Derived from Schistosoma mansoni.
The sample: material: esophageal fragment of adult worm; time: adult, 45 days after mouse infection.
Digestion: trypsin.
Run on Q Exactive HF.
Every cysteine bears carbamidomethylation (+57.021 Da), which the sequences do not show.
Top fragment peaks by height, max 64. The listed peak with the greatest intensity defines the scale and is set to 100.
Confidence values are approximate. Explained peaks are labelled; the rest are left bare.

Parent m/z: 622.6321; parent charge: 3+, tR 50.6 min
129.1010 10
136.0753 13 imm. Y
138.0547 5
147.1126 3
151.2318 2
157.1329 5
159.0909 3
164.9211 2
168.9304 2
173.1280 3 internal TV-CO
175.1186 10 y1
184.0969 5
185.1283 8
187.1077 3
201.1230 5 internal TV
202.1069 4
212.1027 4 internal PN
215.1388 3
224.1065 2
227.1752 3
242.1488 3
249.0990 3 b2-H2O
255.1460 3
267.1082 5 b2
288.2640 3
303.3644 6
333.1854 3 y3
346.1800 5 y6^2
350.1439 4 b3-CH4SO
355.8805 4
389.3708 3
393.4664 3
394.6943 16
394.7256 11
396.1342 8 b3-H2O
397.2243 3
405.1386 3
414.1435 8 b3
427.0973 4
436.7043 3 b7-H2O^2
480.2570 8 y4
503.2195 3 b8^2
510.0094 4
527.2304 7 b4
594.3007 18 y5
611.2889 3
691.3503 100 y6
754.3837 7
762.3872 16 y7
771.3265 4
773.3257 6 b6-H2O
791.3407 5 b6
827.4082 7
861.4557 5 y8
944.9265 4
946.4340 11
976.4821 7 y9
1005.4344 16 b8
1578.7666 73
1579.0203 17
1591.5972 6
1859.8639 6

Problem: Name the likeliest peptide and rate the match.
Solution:
1) EHM[+15.9949]IYTVDVAPNFASR (0.99)

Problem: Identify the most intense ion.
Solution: The ion y6 accounts for m/z 691.3503: the last 6 residues (PNFASR), charge 1+.